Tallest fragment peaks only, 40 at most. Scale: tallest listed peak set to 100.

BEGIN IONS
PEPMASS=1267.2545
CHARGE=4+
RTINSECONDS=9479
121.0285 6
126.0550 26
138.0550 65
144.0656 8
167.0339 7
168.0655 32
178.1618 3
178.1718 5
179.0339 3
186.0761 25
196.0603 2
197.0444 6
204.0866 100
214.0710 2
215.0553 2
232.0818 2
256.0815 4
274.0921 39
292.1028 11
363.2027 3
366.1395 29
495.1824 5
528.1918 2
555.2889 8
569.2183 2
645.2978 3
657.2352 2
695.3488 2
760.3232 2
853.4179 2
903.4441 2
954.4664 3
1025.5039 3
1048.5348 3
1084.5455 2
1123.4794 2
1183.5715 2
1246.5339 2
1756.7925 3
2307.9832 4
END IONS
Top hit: none found
Measured neutral mass: 5064.989 Da

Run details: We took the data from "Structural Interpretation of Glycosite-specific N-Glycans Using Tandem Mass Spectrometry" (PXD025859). Sample conditions: organism: Mus musculus; material: brain; treatment: untreated; extract: C18 desalting, MAX then HILIC glycopeptide enrichment. The digestion used trypsin. Spectra were recorded on Orbitrap Fusion Lumos using HCD fragmentation.